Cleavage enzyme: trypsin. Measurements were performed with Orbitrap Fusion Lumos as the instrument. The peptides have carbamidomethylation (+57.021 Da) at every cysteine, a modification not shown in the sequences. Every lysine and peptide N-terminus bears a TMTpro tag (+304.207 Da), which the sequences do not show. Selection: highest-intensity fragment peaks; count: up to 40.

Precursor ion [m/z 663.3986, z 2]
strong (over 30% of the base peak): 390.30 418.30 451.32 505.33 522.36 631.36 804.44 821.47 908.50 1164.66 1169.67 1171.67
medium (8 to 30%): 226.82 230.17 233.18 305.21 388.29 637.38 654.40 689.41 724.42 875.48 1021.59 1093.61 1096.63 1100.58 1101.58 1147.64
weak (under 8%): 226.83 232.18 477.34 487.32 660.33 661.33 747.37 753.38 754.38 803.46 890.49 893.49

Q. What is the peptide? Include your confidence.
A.
1) LSPSDAK (99%)

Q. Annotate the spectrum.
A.
y1: 451.32
y2: 522.36
y3: 637.38
y4: 724.42
y5: 821.47
y6: 908.50
b1: 418.30
b2: 505.33
b4: 689.41
b5: 804.44
b6: 875.48
y5-18: 803.46
y6-18: 890.49
b2-18: 487.32
a1: 390.30
a2: 477.34
parent-18^2: 654.40
whole tag: 305.21

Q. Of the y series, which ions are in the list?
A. y1, y2, y3, y4, y5 and y6.

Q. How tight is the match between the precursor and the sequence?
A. The theoretical m/z is 663.3997, which gives an error of -1.6 ppm.